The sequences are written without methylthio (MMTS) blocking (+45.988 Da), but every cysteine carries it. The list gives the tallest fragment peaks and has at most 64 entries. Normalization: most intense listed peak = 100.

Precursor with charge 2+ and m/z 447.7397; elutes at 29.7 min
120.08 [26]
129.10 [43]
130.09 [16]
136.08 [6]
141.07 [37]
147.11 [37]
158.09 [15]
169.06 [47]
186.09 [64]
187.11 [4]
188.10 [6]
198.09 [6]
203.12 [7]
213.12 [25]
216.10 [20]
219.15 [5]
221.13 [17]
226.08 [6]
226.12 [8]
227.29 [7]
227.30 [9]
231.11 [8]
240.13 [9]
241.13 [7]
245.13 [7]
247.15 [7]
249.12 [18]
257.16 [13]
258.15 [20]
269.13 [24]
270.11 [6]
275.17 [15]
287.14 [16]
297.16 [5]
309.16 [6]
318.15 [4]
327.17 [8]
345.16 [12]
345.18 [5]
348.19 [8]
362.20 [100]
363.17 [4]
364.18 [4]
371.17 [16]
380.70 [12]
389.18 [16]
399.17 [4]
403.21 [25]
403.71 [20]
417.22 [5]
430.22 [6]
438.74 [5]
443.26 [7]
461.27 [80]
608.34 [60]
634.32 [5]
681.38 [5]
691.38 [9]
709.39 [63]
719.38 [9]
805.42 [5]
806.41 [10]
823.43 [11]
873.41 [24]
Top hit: ANTFVSQK - 99%
Elemental formula: C39H63N11O13
Calculated mass: 893.4607 Da
Cleavages seen: 7 of 7
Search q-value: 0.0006
Neutral mass: 893.465 Da
Order not shown by the fragments: none
Assigned peaks:
120.08 [26] "imm(F)"
129.10 [43] "y1-H2O"
130.09 [16] "y1-NH3"
136.08 [6] "n/a"
141.07 [37] "n/a"
147.11 [37] "y1"
158.09 [15] "a2"
169.06 [47] "b2-NH3"
186.09 [64] "b2"
187.11 [4] "int VS"
188.10 [6] "int NT-CO"
198.09 [6] "int NT-H2O"
203.12 [7] "n/a"
213.12 [25] "n/a"
216.10 [20] "int NT"
219.15 [5] "int FV-CO"
221.13 [17] "int TF-CO"
226.08 [6] "n/a"
226.12 [8] "n/a"
227.29 [7] "n/a"
227.30 [9] "n/a"
231.11 [8] "int TF-H2O"
240.13 [9] "n/a"
241.13 [7] "n/a"
245.13 [7] "n/a"
247.15 [7] "int FV"
249.12 [18] "int TF"
257.16 [13] "y2-H2O"
258.15 [20] "y2-NH3"
269.13 [24] "b3-H2O"
270.11 [6] "b3-NH3"
275.17 [15] "y2"
287.14 [16] "b3"
297.16 [5] "n/a"
309.16 [6] "n/a"
318.15 [4] "n/a"
327.17 [8] "n/a"
345.16 [12] "int NTF-H2O"
345.18 [5] "y3-NH3"
348.19 [8] "int TFV"
362.20 [100] "y3"
363.17 [4] "int NTF"
364.18 [4] "n/a"
371.17 [16] "n/a"
380.70 [12] "n/a"
389.18 [16] "n/a"
399.17 [4] "n/a"
403.21 [25] "y7-H2O^2"
403.71 [20] "y7-NH3^2"
417.22 [5] "n/a"
430.22 [6] "n/a"
438.74 [5] "precursor-H2O^2"
443.26 [7] "y4-H2O"
461.27 [80] "y4"
608.34 [60] "y5"
634.32 [5] "n/a"
681.38 [5] "n/a"
691.38 [9] "y6-H2O"
709.39 [63] "y6"
719.38 [9] "n/a"
805.42 [5] "y7-H2O"
806.41 [10] "y7-NH3"
823.43 [11] "y7"
873.41 [24] "n/a"

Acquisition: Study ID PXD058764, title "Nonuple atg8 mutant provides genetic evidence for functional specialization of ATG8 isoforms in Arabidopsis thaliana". Organism(s): Arabidopsis thaliana. Conditions of this sample: strain: Col-0; material: seedlings, 7-day-old; extract: streptavidin pull-down of biotinylated proteins, on-bead trypsin digest. Digestion of the proteins employed trypsin. Setup: Orbitrap Exploris 480, HCD.